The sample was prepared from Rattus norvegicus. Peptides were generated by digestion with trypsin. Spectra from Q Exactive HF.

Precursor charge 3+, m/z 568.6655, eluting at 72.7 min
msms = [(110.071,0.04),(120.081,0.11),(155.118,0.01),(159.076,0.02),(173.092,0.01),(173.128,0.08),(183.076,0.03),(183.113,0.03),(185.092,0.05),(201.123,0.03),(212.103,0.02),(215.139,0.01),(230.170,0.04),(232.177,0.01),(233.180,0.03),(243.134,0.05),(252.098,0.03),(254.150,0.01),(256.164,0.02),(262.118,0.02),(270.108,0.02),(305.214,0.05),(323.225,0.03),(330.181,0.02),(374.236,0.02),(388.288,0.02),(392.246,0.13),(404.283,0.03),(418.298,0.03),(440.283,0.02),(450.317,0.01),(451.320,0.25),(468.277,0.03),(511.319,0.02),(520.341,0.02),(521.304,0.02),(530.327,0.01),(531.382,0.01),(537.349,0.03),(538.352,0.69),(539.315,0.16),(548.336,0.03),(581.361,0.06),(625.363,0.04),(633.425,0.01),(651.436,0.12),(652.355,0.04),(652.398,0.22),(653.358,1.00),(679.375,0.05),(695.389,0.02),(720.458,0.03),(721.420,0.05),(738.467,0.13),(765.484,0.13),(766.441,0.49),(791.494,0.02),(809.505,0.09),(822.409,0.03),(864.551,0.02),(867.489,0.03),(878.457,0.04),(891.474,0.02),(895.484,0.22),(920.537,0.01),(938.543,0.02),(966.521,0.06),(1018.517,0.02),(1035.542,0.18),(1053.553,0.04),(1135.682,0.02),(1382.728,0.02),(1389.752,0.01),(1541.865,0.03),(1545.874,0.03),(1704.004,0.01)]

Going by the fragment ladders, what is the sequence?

Precursor m/z 568.6655 at 3+ works out to 1702.975 Da neutral mass.

y ladder, starting at 19.018 for water plus a proton, read from the C-terminus:
y1 451.320: +432.302 = K(+304.21)
y2 538.352: +87.032 = S
y3 651.436: +113.084 = L/I
y4 738.467: +87.031 = S
y5 809.505: +71.038 = A
y6 938.543: +129.038 = E
From: last y ion; to: whole peptide (MH+); difference: 765.44 = residues left unassigned

b series read N-terminus first; origin at a proton (1.007):
b1 392.246: +391.239 = S with the terminal +304.21
b2 539.315: +147.069 = F
b3 653.358: +114.043 = N
b4 766.441: +113.083 = L/I
b5 895.484: +129.043 = E
b6 966.521: +71.037 = A
b7 1053.553: +87.032 = S
Gap between the last b ion and the whole peptide (MH+, less water): 632.42 = residues left unassigned

(+304.21)-SFNLEASLSK(+304.21) is the matched peptide, and its calculated mass is 1702.975 Da. These steps cannot tell L from I.

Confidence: secure, 99%
Fragment ions: 451.320 is y1, 538.352 is y2, 651.436 is y3, 738.467 is y4, 809.505 is y5, 938.543 is y6, 392.246 is b1, 539.315 is b2, 653.358 is b3, 766.441 is b4, 895.484 is b5, 966.521 is b6, 1053.553 is b7, 520.341 is y2-18, 633.425 is y3-18, 720.458 is y4-18, 791.494 is y5-18, 920.537 is y6-18, 521.304 is b2-18, 878.457 is b5-17, 1035.542 is b7-18, 511.319 is a2, 625.363 is a3, 867.489 is a5, 159.076 is int AS, 173.128 is int SL-28, 183.113 is int SL-18, 201.123 is int SL, 215.139 is int LE-28, 243.134 is int LE, 262.118 is int FN, 120.081 is imm(F), 305.214 is intact tag